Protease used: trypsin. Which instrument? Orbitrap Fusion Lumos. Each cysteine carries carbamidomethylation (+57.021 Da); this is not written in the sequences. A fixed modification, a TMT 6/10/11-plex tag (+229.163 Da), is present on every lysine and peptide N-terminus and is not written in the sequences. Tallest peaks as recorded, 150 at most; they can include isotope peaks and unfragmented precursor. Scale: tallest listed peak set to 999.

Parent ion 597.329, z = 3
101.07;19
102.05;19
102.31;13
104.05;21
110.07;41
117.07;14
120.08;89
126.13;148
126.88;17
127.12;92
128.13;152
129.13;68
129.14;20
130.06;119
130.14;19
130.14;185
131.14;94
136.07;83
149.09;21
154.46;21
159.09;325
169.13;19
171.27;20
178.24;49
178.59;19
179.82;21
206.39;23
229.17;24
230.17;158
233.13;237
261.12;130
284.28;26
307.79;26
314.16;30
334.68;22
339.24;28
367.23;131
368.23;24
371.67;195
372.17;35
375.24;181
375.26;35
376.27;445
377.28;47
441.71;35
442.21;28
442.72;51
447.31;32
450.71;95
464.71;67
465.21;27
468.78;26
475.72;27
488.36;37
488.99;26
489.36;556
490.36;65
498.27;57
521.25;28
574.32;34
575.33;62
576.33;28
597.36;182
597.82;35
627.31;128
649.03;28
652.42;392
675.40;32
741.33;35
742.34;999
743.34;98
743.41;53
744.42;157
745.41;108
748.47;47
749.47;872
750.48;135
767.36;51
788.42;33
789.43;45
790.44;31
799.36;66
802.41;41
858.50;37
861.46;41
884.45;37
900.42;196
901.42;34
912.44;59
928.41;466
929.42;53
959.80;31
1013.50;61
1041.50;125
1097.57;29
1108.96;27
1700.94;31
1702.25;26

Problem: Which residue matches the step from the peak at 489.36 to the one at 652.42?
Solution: The residue mass of tyrosine (Y) is 163.06, which matches the gap of 163.06.

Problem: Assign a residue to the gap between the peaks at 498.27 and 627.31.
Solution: The two peaks differ by 129.04; this matches glutamate (E), residue mass 129.04.

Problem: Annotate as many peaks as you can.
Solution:
| m/z | ion |
|---|---|
| 376.27 | y1 +K |
| 489.36 | y2 +L |
| 652.42 | y3 +Y |
| 749.47 | y4 +P |
| 375.24 | y4^2+ |
| 367.23 | b1 +H |
| 498.27 | b2 +M |
| 627.31 | b3 +E |
| 314.16 | b3^2+ |
| 742.34 | b4 +D |
| 371.67 | b4^2+ |
| 928.41 | b5 +W |
| 464.71 | b5^2+ |
| 1041.50 | b6 +I |
| 521.25 | b6^2+ |
| 339.24 | a1 |
| 900.42 | a5 |
| 1013.50 | a6 |
| 233.13 | int. PY-CO |
| 261.12 | int. PY |
| 102.05 | imm(E) |
| 104.05 | imm(M) |
| 110.07 | imm(H) |
| 136.07 | imm(Y) |
| 159.09 | imm(W) |
| 230.17 | cleaved tag |
| 126.13 | tag reporter |
| 127.12 | tag reporter |
| 128.13 | tag reporter |
| 129.13 | tag reporter |
| 129.14 | tag reporter |
| 130.14 | tag reporter |
| 130.14 | tag reporter |
| 131.14 | tag reporter |
| 368.23 | b1 M+1 |
| 372.17 | b4^2+ M+1 |
| 377.28 | y1 M+1 |
| 465.21 | b5^2+ M+1 |
| 490.36 | y2 M+1 |
| 743.34 | b4 M+1 |
| 750.48 | y4 M+1 |
| 901.42 | a5 M+1 |
| 929.42 | b5 M+1 |

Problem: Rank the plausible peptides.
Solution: HMEDWIPYLK [firm]

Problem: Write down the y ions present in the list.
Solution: y1, y2, y3 and y4.

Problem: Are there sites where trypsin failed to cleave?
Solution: There are none.

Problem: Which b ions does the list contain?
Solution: b1, b2, b3, b4, b5 and b6.